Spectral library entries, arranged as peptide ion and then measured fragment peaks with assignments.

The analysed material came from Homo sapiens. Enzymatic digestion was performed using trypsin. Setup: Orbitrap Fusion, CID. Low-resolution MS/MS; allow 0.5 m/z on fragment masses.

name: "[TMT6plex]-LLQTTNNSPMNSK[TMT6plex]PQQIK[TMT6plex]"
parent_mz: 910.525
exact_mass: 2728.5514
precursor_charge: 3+
m_z: [842.56, 944.63, 1286.54, 1287.43, 815.09, 895.30, 843.60, 1288.19, 899.19, 1278.10, 376.28, 935.78, 600.65, 1177.83, 1121.42, 1194.39, 456.40, 1074.37, 890.10, 1137.96, 584.37, 1129.68, 1022.90, 685.42, 1014.77, 930.73, 875.26, 858.84, 1101.69, 1279.27, 945.64, 1116.79, 1023.66, 1073.49, 787.72, 972.71, 1129.01, 343.35, 893.52, 1107.17, 1178.68, 886.28, 786.59, 849.94, 1168.85, 816.19, 900.57, 1186.03, 901.45, 884.23, 896.26, 904.84, 898.07, 1289.05, 852.24, 1065.38, 995.01, 617.30, 887.99, 1250.90, 644.04, 806.11, 1102.60, 1057.35, 877.68, 1164.10, 871.88, 766.82, 1199.30, 797.73, 829.38, 1161.66, 953.67, 876.58, 1195.18, 1280.55, 1098.78, 1169.98, 922.69, 489.47, 692.62, 1139.73, 1270.21, 936.77, 551.05, 1080.09, 921.96, 848.75, 1103.47, 1531.98, 892.34, 745.53, 701.94, 973.48, 1060.83, 1444.88, 1443.78, 315.30, 1050.21, 839.73]
relInt: [999, 585, 499, 487, 400, 369, 363, 288, 279, 259, 249, 240, 236, 235, 222, 216, 180, 174, 173, 171, 166, 164, 160, 158, 158, 155, 144, 140, 138, 138, 136, 134, 127, 122, 115, 113, 111, 110, 109, 107, 105, 100, 99, 93, 92, 91, 91, 89, 88, 87, 85, 83, 82, 82, 81, 80, 80, 78, 78, 78, 77, 75, 75, 75, 73, 72, 71, 71, 70, 69, 68, 65, 64, 60, 59, 59, 58, 57, 57, 55, 53, 53, 53, 53, 53, 52, 50, 50, 50, 49, 48, 48, 48, 48, 47, 47, 47, 46, 46, 45]
ion: ["y5", "b13(2+)", null, null, "y10(2+)", null, "y5 iso1", null, null, null, "y1", null, "y6(2+)", "b17(2+)", "b16(2+)", "y17(2+)", "b2", null, null, "y16(2+)", "b3", null, null, "b4", null, null, null, "y11(2+)", "b8", null, null, null, null, "y15(2+)", null, "y13(2+)", null, "b1", null, null, null, null, "b5", null, "b17-H2O(2+)", null, "b6", null, null, null, null, "parent-H2O(3+)", null, null, null, null, null, "y3", null, null, "y7(2+)", "y10-H2O(2+)", "b8 iso1", null, null, null, null, null, null, null, null, null, null, null, null, null, null, null, null, "y2", null, null, null, null, null, null, null, null, null, "y9", null, "y4", null, null, null, "b11 iso1", "b11", "a1", null, null]
Est. probability: 99%

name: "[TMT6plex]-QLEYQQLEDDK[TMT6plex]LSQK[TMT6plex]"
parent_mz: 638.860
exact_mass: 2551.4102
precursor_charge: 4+
m_z: [617.16, 683.92, 510.45, 566.77, 591.39, 504.33, 710.91, 767.63, 925.17, 567.45, 711.56, 376.25, 654.86, 600.37, 831.57, 630.24, 981.67, 646.53, 677.90, 592.52, 511.97, 891.56, 446.41, 1019.58, 617.92, 702.58, 763.40, 505.28, 588.34, 589.11, 704.43, 597.51, 601.37, 717.36, 296.29, 554.74, 531.53, 1020.50, 768.57, 292.08, 674.57, 473.26, 626.78, 688.85, 822.69, 377.27, 611.14, 926.08, 701.70, 705.40, 593.36, 982.48, 382.20, 471.26, 731.44, 313.21, 625.52, 622.62, 474.36, 892.45, 758.64, 352.87, 590.26, 651.99, 917.38, 1025.18, 655.61, 606.51, 830.49, 230.14, 472.18, 548.79, 585.59, 623.49, 487.30, 764.35, 454.71, 832.45, 602.42, 415.71, 685.12, 420.19, 407.02, 895.57, 573.12, 726.53, 710.13, 596.14, 599.08, 769.50, 879.03, 506.27, 629.48, 468.26, 359.24, 720.34, 403.11, 721.10, 645.52, 631.33]
relInt: [999, 803, 751, 677, 677, 614, 570, 540, 441, 428, 416, 412, 394, 391, 340, 334, 282, 258, 241, 240, 212, 201, 193, 189, 189, 179, 174, 163, 151, 147, 139, 134, 134, 133, 133, 128, 117, 115, 113, 109, 108, 107, 104, 103, 101, 95, 92, 89, 88, 83, 76, 76, 76, 73, 72, 69, 69, 69, 68, 68, 68, 68, 67, 65, 61, 60, 59, 59, 59, 57, 56, 54, 52, 51, 50, 49, 49, 49, 49, 48, 46, 46, 43, 43, 43, 42, 42, 42, 41, 41, 41, 41, 40, 40, 39, 39, 38, 38, 38, 38]
ion: [null, null, "b6(2+)", "b7(2+)", "y3", "y2", "y8(2+)", "y9(2+)", "b11(2+)", null, null, "y1", null, "b3", "y10(2+)", null, "b12(2+)", "y7(2+)", null, "y3 iso1", null, "b5", null, "b6", null, null, "b4", "y2 iso1", null, null, "y4", "y11(3+)", "b3 iso1", null, "y3(2+)", "y10(3+)", "y5(2+)", "b6 iso1", null, null, null, null, null, "b9(2+)", null, "y1 iso1", null, null, null, "y4 iso1", null, null, null, "b2", null, null, null, null, null, "b5 iso1", null, null, null, null, null, "b13(2+)", null, null, null, null, null, null, null, null, "y2-NH3", "b4 iso1", null, null, null, null, null, null, null, "y11(2+)", null, null, null, null, null, null, null, null, null, null, "y1-NH3", null, null, null, null, null]
Est. probability: 99%